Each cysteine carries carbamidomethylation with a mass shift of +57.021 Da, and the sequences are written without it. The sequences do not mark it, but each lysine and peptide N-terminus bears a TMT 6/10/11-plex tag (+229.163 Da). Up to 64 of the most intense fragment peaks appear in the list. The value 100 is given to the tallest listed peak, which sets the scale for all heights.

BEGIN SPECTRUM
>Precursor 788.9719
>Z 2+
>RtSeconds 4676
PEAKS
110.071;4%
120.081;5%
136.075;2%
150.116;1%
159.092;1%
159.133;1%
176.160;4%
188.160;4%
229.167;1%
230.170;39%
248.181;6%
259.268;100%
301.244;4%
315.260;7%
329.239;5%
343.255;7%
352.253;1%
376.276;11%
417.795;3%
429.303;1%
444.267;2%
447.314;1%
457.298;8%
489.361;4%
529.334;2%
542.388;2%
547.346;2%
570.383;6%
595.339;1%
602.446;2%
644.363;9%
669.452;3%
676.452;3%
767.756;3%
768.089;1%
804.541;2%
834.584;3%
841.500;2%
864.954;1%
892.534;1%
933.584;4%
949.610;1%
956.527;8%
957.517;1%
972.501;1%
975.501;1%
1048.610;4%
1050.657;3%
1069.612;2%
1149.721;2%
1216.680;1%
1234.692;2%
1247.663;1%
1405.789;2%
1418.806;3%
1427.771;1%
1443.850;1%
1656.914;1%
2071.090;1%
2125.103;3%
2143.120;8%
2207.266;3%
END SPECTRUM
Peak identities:
y(1) +K: 376.276
y(2) +L: 489.361
y(3) +I: 602.446
y(4)^2 +T: 352.253
y(5) +T: 804.541
y(6) +E: 933.584
y(7) +N(deam): 1048.610
y(8) +W: 1234.692
b(1) +I: 343.255
b(2) +W: 529.334
b(3) +N(deam): 644.363
b(6) +ETT: 975.501
y(8)-H2O: 1216.680
a(1): 315.260
immonium W: 159.092
intact tag: 230.170
Plausible peptides: {"IWN(deam)ETTILK": "99%"}
Mass error: +0.9 ppm; Bond coverage: 8 of 8; Source protein: Nucleoside triphosphate/diphosphate phosphatase (ygaC, Q796Z1); Residues: 24-32

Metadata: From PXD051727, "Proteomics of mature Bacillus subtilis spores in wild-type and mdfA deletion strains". Source organism: Bacillus subtilis PY79. Experimental condition: strain: PY79; material: mature spores; extract: high pH reversed-phase peptide fraction; fraction: 5. Digestion: trypsin. The spectra were recorded on Orbitrap Fusion.